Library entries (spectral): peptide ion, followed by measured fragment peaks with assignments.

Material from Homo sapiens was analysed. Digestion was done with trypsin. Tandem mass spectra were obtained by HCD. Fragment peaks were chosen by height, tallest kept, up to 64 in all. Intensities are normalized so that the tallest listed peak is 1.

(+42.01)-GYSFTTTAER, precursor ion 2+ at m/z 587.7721
120.081 (0.31) <imm. F>
129.102 (0.10)
130.086 (0.02)
136.076 (1.00) <imm. Y>
147.113 (0.03)
157.133 (0.05)
173.128 (0.03)
175.119 (0.19) <y1>
183.113 (0.09)
185.128 (0.02)
199.180 (0.05)
201.087 (0.08) <internal-AE>
201.123 (0.09)
207.113 (0.12)
211.107 (0.06)
215.139 (0.03)
223.106 (0.02) <internal-YS-CO>
231.113 (0.03)
233.092 (0.11) <internal-YS-H2O>
235.107 (0.08) <a2>
245.076 (0.02)
251.102 (0.03) <internal-YS>
263.103 (0.38) <b2>
276.134 (0.02)
288.203 (0.05)
304.131 (0.04)
304.161 (0.09) <y2>
322.141 (0.10) <a3>
332.124 (0.96) <b3-H2O>
336.156 (0.05) <internal-SFT>
340.150 (0.05)
350.134 (0.19) <b3>
375.198 (0.19) <y3>
379.198 (0.02)
402.246 (0.02)
411.188 (0.06)
447.720 (0.06) <y8-H2O++>
451.199 (0.10)
457.231 (0.02)
459.217 (0.02) <y4-NH3>
476.247 (0.27) <y4>
479.192 (0.21) <b4-H2O>
531.288 (0.12)
570.259 (0.02) <a5>
577.294 (0.51) <y5>
579.272 (0.03)
580.241 (0.06) <b5-H2O>
598.250 (0.08) <b5>
630.363 (0.08)
631.360 (0.13)
642.322 (0.11)
678.341 (0.95) <y6>
701.414 (0.02)
708.361 (0.06)
743.882 (0.03)
744.456 (0.03)
745.449 (0.03)
807.401 (0.08) <y7-H2O>
815.478 (0.05)
825.410 (0.48) <y7>
894.428 (0.09) <y8-H2O>
912.440 (0.22) <y8>
944.524 (0.07)
949.487 (0.05)
Match confidence: 99%

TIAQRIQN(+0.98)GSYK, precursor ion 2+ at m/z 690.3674
101.071 (0.08) <imm. Q>
110.072 (0.08)
129.102 (0.40) <y1-H2O>
130.086 (0.26) <y1-NH3>
136.076 (0.35) <imm. Y>
142.123 (0.03)
147.113 (0.47) <y1>
187.144 (1.00) <a2>
215.139 (0.32) <b2>
223.107 (0.02)
286.177 (0.05) <b3>
310.176 (0.26) <y2>
339.178 (0.02)
397.209 (0.10) <y3>
409.175 (0.03)
436.220 (0.08) <y4-H2O>
454.229 (0.69) <y4>
523.252 (0.05)
551.248 (0.07) <y5-H2O>
552.235 (0.03) <y5-NH3>
569.256 (0.45) <y5>
569.343 (0.02)
570.337 (0.15) <b5>
574.286 (0.02)
583.302 (0.34) <y10++>
597.346 (0.02)
608.287 (0.02)
626.327 (0.03)
639.841 (0.07) <y11++>
655.430 (0.03)
668.358 (0.11)
673.350 (0.02)
680.290 (0.08) <y6-NH3>
681.365 (0.31) <precursor-H2O++>
683.420 (0.14) <b6>
697.317 (0.07) <y6>
712.370 (0.09)
783.479 (0.11) <a7>
810.396 (0.06) <y7>
811.481 (0.49) <b7>
812.474 (0.18)
829.488 (0.16)
856.425 (0.05)
882.482 (0.06)
926.505 (0.92) <b8>
949.484 (0.03) <y8-NH3>
966.492 (0.11) <y8>
983.524 (0.16) <b9>
991.482 (0.03)
1019.480 (0.02)
1037.489 (0.02)
1042.571 (0.11)
1043.562 (0.06)
1052.549 (0.11) <b10-H2O>
1070.558 (0.37) <b10>
1094.555 (0.14) <y9>
1130.549 (0.02)
1147.581 (0.08) <y10-H2O>
1148.575 (0.13) <y10-NH3>
1165.599 (0.42) <y10>
1189.607 (0.02)
1205.624 (0.13) <a11>
1233.622 (0.27) <b11>
1251.632 (0.08)
Match confidence: 99%